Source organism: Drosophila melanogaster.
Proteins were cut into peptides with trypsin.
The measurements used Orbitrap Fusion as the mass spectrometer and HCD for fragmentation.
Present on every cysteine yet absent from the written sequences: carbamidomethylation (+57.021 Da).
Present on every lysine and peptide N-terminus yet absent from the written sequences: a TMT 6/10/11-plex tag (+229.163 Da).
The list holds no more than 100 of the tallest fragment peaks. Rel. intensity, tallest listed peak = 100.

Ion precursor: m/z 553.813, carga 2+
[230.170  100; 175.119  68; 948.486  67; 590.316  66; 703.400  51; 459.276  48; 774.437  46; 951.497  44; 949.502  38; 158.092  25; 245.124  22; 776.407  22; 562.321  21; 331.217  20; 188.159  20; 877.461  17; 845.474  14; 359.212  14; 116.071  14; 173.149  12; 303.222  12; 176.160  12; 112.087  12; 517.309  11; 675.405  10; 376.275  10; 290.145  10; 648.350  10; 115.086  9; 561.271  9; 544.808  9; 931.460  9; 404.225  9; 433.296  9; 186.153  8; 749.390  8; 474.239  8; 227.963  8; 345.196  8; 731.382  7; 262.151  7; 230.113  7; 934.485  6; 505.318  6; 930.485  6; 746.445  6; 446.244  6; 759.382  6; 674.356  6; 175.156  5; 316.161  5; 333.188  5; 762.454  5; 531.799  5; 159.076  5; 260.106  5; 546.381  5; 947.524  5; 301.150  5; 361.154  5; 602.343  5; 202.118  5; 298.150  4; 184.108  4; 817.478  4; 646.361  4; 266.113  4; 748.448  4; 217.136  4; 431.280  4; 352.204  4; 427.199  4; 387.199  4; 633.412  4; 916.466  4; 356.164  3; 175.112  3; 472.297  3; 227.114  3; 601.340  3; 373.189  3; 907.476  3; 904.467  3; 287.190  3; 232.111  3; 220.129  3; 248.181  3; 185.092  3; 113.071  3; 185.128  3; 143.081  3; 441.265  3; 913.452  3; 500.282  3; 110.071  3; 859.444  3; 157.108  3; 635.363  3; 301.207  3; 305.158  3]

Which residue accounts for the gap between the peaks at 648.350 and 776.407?
Gap of 128.057 observed, consistent with residue mass 128.059 for glutamine (Q).

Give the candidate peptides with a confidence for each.
TQMLAASR
Estimated probability: 99%
Other possibilities: none close

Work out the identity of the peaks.
imm(R-17) 112.087, internal-AA-28 115.086, internal-AA 143.081, y1-18 157.108, y1-17 158.092, internal-AS 159.076, y1 175.119, internal-LA 185.128, internal-AAS 230.113, whole tag 230.170, internal-QM-28 232.111, y2-17 245.124, internal-QM 260.106, y2 262.151, a1 303.222, y3-17 316.161, b1 331.217, y3 333.188, internal-QML 373.189, y4-17 387.199, y4 404.225, a2 431.280, b2-18 441.265, b2 459.276, y5-17 500.282, y5 517.309, p-18^2 544.808, a3 562.321, b3 590.316, y6 648.350, a4 675.405, b4 703.400, a5 746.445, y7-17 759.382, b5 774.437, y7 776.407, a6 817.478, b6 845.474

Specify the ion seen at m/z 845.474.
You are looking at b6 at m/z 845.474, which corresponds to the first 6 residues (TQMLAA), charge 1+.

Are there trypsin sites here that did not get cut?
No, none.

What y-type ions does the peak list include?
y1, y2, y3, y4, y5, y6 and y7.